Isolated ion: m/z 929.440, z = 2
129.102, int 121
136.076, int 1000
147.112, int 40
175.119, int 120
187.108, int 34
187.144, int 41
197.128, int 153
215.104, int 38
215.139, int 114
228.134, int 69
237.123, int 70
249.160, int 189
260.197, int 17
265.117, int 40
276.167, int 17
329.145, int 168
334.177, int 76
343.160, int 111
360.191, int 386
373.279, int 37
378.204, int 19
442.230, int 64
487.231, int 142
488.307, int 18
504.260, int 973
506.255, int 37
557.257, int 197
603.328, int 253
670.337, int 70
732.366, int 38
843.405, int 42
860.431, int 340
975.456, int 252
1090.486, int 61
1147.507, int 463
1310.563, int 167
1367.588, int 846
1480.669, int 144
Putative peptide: LTYIGYGDDQEVPMTR
ID confidence: near certain, 99%
Other candidates: none in contention
Modifications: none
Elemental formula: C81H124N20O28S
Explained intensity: 83%
Bonds covered: 13 of 15
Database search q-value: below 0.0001
Annotated peaks:
129.102, int 121 none
136.076, int 1000 imm(Y)
147.112, int 40 none
175.119, int 120 y1+
187.108, int 34 none
187.144, int 41 a2+
197.128, int 153 b2-H2O+
215.104, int 38 none
215.139, int 114 b2+
228.134, int 69 none
237.123, int 70 int(TY-CO)
249.160, int 189 none
260.197, int 17 none
265.117, int 40 int(TY)
276.167, int 17 y2+
329.145, int 168 none
334.177, int 76 int(YIG)
343.160, int 111 none
360.191, int 386 b3-H2O+
373.279, int 37 none
378.204, int 19 b3+
442.230, int 64 none
487.231, int 142 y4-NH3+
488.307, int 18 none
504.260, int 973 y4+
506.255, int 37 none
557.257, int 197 none
603.328, int 253 y5+
670.337, int 70 none
732.366, int 38 y6+
843.405, int 42 y7-NH3+
860.431, int 340 y7+
975.456, int 252 y8+
1090.486, int 61 y9+
1147.507, int 463 y10+
1310.563, int 167 y11+
1367.588, int 846 y12+
1480.669, int 144 y13+

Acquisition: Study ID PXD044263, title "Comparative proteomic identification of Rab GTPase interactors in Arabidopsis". Taxonomy: Arabidopsis thaliana. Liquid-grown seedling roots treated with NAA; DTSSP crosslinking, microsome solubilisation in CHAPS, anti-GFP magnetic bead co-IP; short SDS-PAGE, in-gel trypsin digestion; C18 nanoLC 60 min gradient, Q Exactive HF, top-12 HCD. Sample conditions: strain: Col-0; material: roots; treatment: naphthyl acetic acid; dose: 5 µM; time: 3 days after treatment (17 days growth); medium: 0.3x Murashige and Skoog, 1% sucrose, liquid; extract: anti-GFP co-immunoprecipitation of crosslinked microsomes. Protein digestion was performed with trypsin.